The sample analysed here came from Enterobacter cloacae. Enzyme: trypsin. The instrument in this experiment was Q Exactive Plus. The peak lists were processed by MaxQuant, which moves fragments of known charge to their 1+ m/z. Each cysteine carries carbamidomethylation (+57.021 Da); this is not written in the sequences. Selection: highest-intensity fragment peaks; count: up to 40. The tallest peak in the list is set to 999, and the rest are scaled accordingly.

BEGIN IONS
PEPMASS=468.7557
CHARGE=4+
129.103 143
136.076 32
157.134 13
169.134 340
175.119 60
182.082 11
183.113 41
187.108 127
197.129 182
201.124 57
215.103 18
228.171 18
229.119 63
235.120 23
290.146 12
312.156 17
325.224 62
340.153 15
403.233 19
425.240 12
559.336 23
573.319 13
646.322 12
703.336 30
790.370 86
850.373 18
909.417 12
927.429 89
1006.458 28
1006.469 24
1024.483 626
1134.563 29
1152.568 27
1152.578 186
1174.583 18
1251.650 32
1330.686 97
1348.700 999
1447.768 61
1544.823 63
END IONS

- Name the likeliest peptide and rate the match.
  #1 LDVPVPVKPHSGNEIDR, probability 0.99

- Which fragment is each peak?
  y1 175.119, y2 290.146, y3 403.233, y5 646.322, y6 703.336, y7 790.370, y8 927.429, y9 1024.483, y10 1152.578, y11 1251.650, y12 1348.700, y13 1447.768, y14 1544.823, b2 229.119, b4 425.240, y8-H2O 909.417, y9-H2O 1006.469, y10-H2O 1134.563, y12-H2O 1330.686, a2 201.124, int(VP-CO) 169.134, int(DV-CO) 187.108, int(VP) 197.129, int(DV) 215.103, int(VK) 228.171, int(PH) 235.120, int(DVP) 312.156, int(PVK) 325.224, int(PVKPH) 559.336

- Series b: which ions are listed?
  b2 and b4.

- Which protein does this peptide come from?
  Tar ligand binding domain-containing protein (HWQ14_16170, A0A7H8UGV2), residues 230 to 246.

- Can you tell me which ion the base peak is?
  The peak at m/z 1348.700 belongs to y12, i.e. the last 12 residues (PVKPHSGNEIDR), charge 1+.

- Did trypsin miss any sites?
  Missed sites: 0.